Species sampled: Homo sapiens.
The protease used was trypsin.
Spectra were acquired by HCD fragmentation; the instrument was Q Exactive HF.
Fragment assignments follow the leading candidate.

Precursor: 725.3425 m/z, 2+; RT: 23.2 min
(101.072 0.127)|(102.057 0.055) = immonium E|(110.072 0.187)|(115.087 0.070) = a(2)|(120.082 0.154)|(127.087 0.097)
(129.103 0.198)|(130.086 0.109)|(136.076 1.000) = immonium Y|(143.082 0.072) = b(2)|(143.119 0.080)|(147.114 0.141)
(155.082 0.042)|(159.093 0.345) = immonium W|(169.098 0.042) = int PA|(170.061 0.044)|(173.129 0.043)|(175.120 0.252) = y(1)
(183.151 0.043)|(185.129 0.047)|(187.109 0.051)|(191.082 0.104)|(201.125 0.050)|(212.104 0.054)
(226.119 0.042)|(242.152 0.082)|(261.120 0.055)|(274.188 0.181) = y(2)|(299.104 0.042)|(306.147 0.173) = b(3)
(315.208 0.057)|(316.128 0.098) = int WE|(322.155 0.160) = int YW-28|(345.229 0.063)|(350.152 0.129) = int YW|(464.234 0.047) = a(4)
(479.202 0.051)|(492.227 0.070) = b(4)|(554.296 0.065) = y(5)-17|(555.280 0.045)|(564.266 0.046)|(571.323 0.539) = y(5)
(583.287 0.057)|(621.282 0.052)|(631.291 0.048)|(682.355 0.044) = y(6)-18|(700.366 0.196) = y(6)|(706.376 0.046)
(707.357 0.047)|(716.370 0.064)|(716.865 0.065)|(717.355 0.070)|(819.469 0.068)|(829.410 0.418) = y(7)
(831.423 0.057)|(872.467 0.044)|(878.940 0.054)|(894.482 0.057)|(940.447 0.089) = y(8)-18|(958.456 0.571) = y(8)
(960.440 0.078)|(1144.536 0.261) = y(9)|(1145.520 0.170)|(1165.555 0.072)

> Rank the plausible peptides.
* AAYWEEEPAEVR [secure]